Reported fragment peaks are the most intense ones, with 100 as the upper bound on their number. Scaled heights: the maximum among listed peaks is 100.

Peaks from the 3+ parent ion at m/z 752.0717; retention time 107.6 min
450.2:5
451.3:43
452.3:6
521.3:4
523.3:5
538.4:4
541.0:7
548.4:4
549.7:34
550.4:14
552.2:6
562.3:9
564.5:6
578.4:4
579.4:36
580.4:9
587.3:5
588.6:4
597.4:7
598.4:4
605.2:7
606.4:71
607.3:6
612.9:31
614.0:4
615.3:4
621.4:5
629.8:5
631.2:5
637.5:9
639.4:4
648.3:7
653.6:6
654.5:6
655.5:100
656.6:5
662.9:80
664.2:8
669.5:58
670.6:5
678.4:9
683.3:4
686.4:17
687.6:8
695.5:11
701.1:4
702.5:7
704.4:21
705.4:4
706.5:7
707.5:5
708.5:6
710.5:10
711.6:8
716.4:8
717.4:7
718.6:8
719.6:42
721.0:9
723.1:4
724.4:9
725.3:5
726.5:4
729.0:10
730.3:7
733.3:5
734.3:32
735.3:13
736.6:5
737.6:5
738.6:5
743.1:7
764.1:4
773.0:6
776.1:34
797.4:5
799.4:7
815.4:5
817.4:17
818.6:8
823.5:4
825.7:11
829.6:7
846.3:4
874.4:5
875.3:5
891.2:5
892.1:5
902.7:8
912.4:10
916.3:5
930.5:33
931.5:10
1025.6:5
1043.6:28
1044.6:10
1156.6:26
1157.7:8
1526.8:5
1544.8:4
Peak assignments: {"y1+": 451.3, "y2+": 579.4, "y4+": 797.4, "y7++": 549.7, "y8++": 606.4, "y9++": 662.9, "y10++": 719.6, "y11++": 776.1, "y12++": 825.7, "y13++": 891.2, "b6+": 605.2, "b7+": 704.4, "b8+": 817.4, "b9+": 930.5, "b10+": 1043.6, "b11+": 1156.6, "b15+": 1544.8, "b15++": 773.0, "y2-NH3+": 562.3, "b6-H2O+": 587.3, "b7-H2O+": 686.4, "b8-H2O+": 799.4, "b9-H2O+": 912.4, "b10-H2O+": 1025.6, "b15-H2O+": 1526.8, "y3+ or y10-H2O++": 710.5, "y1+ isotope": 452.3, "y2+ isotope": 580.4, "b7-H2O+ isotope": 687.6, "b7+ isotope": 705.4, "b9+ isotope": 931.5, "b10+ isotope": 1044.6, "b11+ isotope": 1157.7}
Call: TGSDLMVLLLLGDESMQK[TMTpro] - 99%
Matched intensity: 51%
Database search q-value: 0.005
Protein match: Rap1 GTPase-GDP dissociation stimulator 1 (RAP1GDS1, P52306)
Residues the ladder does not order: T1-L5, G12-E14

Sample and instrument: The specimen is from Homo sapiens. The digest was prepared with trypsin. Setup: Orbitrap Eclipse, CID. Expect fragment mass errors of up to 0.5 m/z.